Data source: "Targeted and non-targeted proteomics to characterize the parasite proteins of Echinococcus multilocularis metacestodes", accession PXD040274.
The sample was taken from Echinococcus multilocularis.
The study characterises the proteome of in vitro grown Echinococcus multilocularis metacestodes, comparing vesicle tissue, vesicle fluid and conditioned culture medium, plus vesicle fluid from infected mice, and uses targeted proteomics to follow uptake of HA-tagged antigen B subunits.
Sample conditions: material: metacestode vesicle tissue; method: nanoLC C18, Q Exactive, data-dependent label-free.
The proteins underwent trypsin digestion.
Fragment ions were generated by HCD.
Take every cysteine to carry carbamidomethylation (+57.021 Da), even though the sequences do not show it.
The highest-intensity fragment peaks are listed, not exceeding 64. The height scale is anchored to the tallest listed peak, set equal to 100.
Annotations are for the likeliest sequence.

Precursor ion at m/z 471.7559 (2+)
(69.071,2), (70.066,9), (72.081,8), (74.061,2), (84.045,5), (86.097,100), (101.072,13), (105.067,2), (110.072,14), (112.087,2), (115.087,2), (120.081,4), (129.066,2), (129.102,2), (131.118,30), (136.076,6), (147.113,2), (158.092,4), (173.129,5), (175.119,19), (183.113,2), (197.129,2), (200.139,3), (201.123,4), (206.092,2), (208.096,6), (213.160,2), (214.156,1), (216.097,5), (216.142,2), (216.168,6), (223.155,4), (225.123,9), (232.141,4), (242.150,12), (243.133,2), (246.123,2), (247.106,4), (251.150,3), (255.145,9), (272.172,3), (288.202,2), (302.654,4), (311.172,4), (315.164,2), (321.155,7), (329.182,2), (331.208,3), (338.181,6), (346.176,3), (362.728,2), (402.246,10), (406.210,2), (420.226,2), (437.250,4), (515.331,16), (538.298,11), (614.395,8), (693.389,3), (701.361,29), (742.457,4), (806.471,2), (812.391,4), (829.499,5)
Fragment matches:
175.119 y(1)
338.181 y(2)
437.250 y(3)
538.298 y(4)
701.361 y(5)
242.150 b(2)
158.092 y(1)-NH3
321.155 y(2)-NH3
420.226 y(3)-NH3
812.391 y(6)-NH3
406.210 y(6)-H2O^2+
225.123 b(2)-NH3
214.156 a(2)
72.081 imm V
74.061 imm T
84.045 imm Q-NH3
86.097 imm L/I
101.072 imm Q
112.087 imm R-NH3
136.076 imm Y
Best hit: LQYTVYR
Conf.: firm, 99%
Mods: none | Error: +0.2 ppm | Backbone bonds with an ion: 5 of 6 | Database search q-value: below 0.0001 | Organism: Echinococcus multilocularis
Further peaks fit a co-eluting peptide: ISQVIAVGR (2+, m/z 471.79): b(2) 201.123, y(2) 232.141, b(3) 329.182, y(3) 331.208, y(4) 402.246, y(5) 515.331, y(6) 614.395, y(7) 742.457